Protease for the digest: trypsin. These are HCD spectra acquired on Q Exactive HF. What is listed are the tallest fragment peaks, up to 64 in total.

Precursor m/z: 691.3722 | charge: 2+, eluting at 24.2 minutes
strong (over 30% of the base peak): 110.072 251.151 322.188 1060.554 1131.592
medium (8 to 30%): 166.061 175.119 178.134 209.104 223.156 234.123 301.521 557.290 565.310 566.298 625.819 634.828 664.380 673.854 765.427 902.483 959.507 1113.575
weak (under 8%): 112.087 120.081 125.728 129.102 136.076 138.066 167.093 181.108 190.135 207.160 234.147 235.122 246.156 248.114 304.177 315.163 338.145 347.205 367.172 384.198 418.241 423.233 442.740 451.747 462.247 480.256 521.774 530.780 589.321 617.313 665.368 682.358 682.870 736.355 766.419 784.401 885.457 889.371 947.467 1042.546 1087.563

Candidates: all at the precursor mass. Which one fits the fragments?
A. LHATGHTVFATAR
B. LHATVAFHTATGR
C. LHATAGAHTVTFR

Candidate A. Per candidate, the matched b and y ions number 20 for A, 11 for B and 11 for C.

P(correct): 99%
Marked peaks: b2 at 251.151; y11 at 1131.592; y10 at 1060.554; H immonium at 110.072; b3 at 322.188; y9 at 959.507; a2 at 223.156; internal HA at 209.104; y7 at 765.427; y12(2+) at 634.828; y8 at 902.483; y1 at 175.119; y11(2+) at 566.298; y6 at 664.380; y11-H2O(2+) at 557.290; y5 at 565.310; y11-H2O at 1113.575; y12-H2O(2+) at 625.819; b3-H2O at 304.177; b5 at 480.256; y8(2+) at 451.747; y8-H2O(2+) at 442.740; b6 at 617.313; y4 at 418.241; y10-H2O at 1042.546; internal HA-CO at 181.108; b5-H2O at 462.247; a6 at 589.321; y10-H2O(2+) at 521.774; y3 at 347.205; b4 at 423.233; y8-NH3 at 885.457; internal HATG at 367.172; y2 at 246.156; R-NH3 immonium at 112.087; y10(2+) at 530.780; F immonium at 120.081